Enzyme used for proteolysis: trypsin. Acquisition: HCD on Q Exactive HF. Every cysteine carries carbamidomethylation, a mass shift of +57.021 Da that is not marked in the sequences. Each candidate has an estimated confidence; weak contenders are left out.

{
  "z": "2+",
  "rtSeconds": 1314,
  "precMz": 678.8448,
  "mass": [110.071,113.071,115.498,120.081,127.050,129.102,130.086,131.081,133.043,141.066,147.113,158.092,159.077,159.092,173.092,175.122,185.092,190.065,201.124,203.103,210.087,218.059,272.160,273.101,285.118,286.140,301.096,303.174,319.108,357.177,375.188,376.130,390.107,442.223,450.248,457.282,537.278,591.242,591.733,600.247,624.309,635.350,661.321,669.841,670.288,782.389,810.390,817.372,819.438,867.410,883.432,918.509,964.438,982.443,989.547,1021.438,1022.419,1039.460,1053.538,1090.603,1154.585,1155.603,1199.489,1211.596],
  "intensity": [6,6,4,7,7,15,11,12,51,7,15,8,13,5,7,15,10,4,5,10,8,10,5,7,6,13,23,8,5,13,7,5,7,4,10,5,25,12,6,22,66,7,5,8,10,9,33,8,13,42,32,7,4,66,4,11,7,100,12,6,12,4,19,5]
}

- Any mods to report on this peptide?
  Yes. Reportable: oxidation on M7.

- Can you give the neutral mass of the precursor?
  1355.675 Da, where the mass equals 2 times (m/z − 1.00728).

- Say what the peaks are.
  147.113: y1 +K | 635.350: y6 | 782.389: y7 +M(+15.99) | 883.432: y8 +T | 442.223: y8++ | 1053.538: y10 +AV | 1154.585: y11 +T | 203.103: b2 +TT | 375.188: b4 +TA | 129.102: y1-H2O | 130.086: y1-NH3 | 819.438: y8-CH4SO | 918.509: y9-CH4SO | 989.547: y10-CH4SO | 185.092: b2-H2O | 286.140: b3-H2O | 357.177: b4-H2O | 669.841: parent-H2O++ | 120.081: F immonium

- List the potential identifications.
  TTTAVTM(+15.99)FNAGVK
Chance of being right: 99%

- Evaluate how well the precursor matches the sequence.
  m/z calculated: 678.8450. Resulting error: -0.3 ppm.

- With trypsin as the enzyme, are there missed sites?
  Count: 0.

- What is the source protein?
  Peptidase M20 domain containing 1, tandem duplicate 1 (pm20d1.2, A0A8D3BVX3), residues 356 to 368 (other genes whose proteins hold it: 1).